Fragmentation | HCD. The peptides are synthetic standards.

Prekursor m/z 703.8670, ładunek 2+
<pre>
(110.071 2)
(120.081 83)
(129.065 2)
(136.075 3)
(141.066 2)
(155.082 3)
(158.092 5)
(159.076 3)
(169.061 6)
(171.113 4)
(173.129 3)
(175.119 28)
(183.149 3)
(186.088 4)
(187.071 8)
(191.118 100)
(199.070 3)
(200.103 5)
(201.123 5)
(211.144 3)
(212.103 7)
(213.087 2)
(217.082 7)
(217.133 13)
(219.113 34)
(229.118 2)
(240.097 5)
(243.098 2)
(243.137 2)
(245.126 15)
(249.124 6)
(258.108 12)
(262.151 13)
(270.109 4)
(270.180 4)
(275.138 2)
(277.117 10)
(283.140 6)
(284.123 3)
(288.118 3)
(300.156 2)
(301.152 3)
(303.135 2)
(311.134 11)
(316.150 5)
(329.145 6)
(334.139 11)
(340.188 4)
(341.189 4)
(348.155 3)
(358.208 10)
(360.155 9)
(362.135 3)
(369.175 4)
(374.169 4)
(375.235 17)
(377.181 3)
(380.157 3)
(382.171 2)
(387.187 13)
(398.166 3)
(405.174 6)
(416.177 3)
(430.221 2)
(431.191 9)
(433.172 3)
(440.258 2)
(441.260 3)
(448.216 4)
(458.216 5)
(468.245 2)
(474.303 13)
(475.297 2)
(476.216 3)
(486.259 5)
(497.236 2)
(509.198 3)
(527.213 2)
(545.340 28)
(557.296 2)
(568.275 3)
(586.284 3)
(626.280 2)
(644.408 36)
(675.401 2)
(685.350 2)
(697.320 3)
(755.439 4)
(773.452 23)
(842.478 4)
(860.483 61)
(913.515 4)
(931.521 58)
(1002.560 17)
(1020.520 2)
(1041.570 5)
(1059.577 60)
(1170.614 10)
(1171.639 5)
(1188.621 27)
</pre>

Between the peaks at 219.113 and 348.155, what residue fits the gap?
Taking the difference yields 129.042, in agreement with glutamate (E), residue mass 129.043.

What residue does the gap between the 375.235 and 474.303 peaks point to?
That is a gap of 99.068, so it matches valine (V) (residue mass 99.068).

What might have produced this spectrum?
AFEGAASEVAVLSR
Certainty: confident
Alternative assignments: none

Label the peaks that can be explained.
175.12  y(1)
262.15  y(2)
375.24  y(3)
474.30  y(4)
545.34  y(5)
644.41  y(6)
773.45  y(7)
860.48  y(8)
931.52  y(9)
1002.56  y(10)
1059.58  y(11)
1188.62  y(12)
219.11  b(2)
348.16  b(3)
405.17  b(4)
476.22  b(5)
158.09  y(1)-NH3
245.13  y(2)-NH3
358.21  y(3)-NH3
755.44  y(7)-H2O
842.48  y(8)-H2O
913.52  y(9)-H2O
1041.57  y(11)-H2O
1170.61  y(12)-H2O
191.12  a(2)
377.18  a(4)
448.22  a(5)
129.07  int. GA
141.07  int. AS-H2O
159.08  int. AS
169.06  int. EG-H2O
171.11  int. VA
173.13  int. LS-CO
187.07  int. EG
199.07  int. SE-H2O
200.10  int. GAA
201.12  int. LS
217.08  int. SE
229.12  int. EV
240.10  int. EGA-H2O
249.12  int. FE-CO
258.11  int. EGA
270.11  int. ASE-H2O
270.18  int. VAV
277.12  int. FE
288.12  int. ASE
300.16  int. EVA
316.15  int. SEV
329.15  int. EGAA
334.14  int. FEG
387.19  int. ASEV
120.08  F immonium